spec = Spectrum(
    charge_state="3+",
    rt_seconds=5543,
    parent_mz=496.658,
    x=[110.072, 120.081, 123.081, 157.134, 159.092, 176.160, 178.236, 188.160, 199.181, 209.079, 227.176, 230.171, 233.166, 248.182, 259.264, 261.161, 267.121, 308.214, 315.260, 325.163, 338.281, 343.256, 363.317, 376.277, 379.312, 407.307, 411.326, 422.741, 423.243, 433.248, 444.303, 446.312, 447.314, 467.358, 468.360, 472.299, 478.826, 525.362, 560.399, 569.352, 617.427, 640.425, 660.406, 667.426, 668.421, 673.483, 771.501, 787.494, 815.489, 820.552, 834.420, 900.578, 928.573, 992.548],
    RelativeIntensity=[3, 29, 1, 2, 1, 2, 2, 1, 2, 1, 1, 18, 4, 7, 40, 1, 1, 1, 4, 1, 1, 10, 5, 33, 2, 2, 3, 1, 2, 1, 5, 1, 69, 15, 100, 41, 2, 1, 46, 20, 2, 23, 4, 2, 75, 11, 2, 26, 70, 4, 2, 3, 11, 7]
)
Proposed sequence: [+229.1629]-LEPVFILAK[+229.1629]
Confidence: very strong
Mods: a TMT 6/10/11-plex tag on the N-terminus and a TMT 6/10/11-plex tag on K9; Formula: C67[13C]8H124N12[15N]2O16; Share of listed intensity explained: 70%; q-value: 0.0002; Protein's organism: Bacillus subtilis; Measured neutral mass: 1486.952 Da; Order taken from the database: none
Fragment assignments: 376.277 -> y(1) | 447.314 -> y(2) | 560.399 -> y(3) | 673.483 -> y(4) | 820.552 -> y(5) | 343.256 -> b(1) | 472.299 -> b(2) | 569.352 -> b(3) | 668.421 -> b(4) | 815.489 -> b(5) | 928.573 -> b(6) | 315.260 -> a(1) | 444.303 -> a(2) | 640.425 -> a(4) | 787.494 -> a(5) | 900.578 -> a(6) | 199.181 -> internal-IL-CO | 227.176 -> internal-IL | 233.166 -> internal-FI-CO | 261.161 -> internal-FI | 120.081 -> imm(F) | 230.171 -> intact tag

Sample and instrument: Sample from Bacillus subtilis PY79. Sample conditions: strain: PY79; material: mature spores; extract: high pH reversed-phase peptide fraction; fraction: 7. Digest: trypsin. Run on Orbitrap Fusion.